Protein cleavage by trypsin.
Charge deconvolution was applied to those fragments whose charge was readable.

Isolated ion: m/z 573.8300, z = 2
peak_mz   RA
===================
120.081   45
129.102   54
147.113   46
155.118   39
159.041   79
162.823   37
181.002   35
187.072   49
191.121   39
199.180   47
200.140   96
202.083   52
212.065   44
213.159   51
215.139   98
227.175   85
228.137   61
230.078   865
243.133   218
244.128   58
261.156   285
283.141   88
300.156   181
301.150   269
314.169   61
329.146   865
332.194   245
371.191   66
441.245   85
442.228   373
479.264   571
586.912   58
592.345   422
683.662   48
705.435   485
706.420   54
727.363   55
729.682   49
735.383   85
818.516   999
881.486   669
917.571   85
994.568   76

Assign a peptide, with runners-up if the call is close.
1. [+43.0058]-DAVLLIFANK [very likely, 90%]

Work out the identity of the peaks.
147.113,y1 +K
261.156,y2 +N
332.194,y3 +A
479.264,y4 +F
592.345,y5 +I
705.435,y6 +L
818.516,y7 +L
917.571,y8 +V
159.041,b1 +[+43.0058]-D
230.078,b2 +A
329.146,b3 +V
442.228,b4 +L
129.102,y1-H2O
244.128,y2-NH3
212.065,b2-H2O
202.083,a2
301.150,a3
199.180,internal-LL-CO
213.159,internal-VL
227.175,internal-LL
120.081,immonium F

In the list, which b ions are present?
b1, b2, b3 and b4.